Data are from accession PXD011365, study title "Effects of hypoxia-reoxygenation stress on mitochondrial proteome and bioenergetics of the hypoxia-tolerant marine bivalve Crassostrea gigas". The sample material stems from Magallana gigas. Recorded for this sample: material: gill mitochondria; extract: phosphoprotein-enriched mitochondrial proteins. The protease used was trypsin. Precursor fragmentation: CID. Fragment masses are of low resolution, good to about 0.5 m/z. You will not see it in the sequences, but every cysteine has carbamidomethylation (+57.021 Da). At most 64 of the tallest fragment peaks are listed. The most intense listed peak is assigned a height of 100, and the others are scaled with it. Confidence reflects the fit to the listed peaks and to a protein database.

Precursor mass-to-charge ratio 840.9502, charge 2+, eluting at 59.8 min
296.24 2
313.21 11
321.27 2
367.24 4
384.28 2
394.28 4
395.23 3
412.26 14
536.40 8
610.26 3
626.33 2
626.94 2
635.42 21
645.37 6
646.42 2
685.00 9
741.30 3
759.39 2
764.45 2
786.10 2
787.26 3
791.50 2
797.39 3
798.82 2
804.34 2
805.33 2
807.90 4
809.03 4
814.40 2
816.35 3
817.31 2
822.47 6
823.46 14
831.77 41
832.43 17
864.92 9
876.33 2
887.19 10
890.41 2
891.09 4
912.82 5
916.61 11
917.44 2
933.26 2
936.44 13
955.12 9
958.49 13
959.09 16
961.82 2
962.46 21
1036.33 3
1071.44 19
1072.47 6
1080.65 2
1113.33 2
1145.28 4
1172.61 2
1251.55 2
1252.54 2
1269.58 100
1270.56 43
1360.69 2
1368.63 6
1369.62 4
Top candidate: QALVPTPSAGNPNISSK [confident, 99%]
Modifications: none
Formula: C72H121N21O25
Calculated monoisotopic mass: 1679.8842 Da
Bond coverage: 8 of 16
Taxon: Magallana gigas
Measured neutral mass: 1679.886 Da
Order not shown by the fragments: Q1-L3, P5-T6, P7-S8, P12-I14, S15-K17
What each peak is:
296.24 2 b3-NH3
313.21 11 b3
321.27 2 none
367.24 4 none
384.28 2 a4
394.28 4 b4-H2O
395.23 3 none
412.26 14 b4
536.40 8 y11^2
610.26 3 b6
626.33 2 none
626.94 2 none
635.42 21 y13^2
645.37 6 y6
646.42 2 y6 iso1
685.00 9 y14^2
741.30 3 none
759.39 2 y7
764.45 2 none
786.10 2 none
787.26 3 none
791.50 2 none
797.39 3 none
798.82 2 none
804.34 2 none
805.33 2 none
807.90 4 none
809.03 4 none
814.40 2 none
816.35 3 y8
817.31 2 y8 iso1
822.47 6 none
823.46 14 none
831.77 41 prec-H2O^2
832.43 17 none
864.92 9 none
876.33 2 none
887.19 10 y9
890.41 2 none
891.09 4 none
912.82 5 none
916.61 11 none
917.44 2 none
933.26 2 none
936.44 13 none
955.12 9 none
958.49 13 none
959.09 16 none
961.82 2 none
962.46 21 none
1036.33 3 b11
1071.44 19 y11
1072.47 6 y11 iso1
1080.65 2 none
1113.33 2 none
1145.28 4 none
1172.61 2 none
1251.55 2 y13-H2O
1252.54 2 none
1269.58 100 y13
1270.56 43 y13 iso1
1360.69 2 b14
1368.63 6 y14
1369.62 4 y14 iso1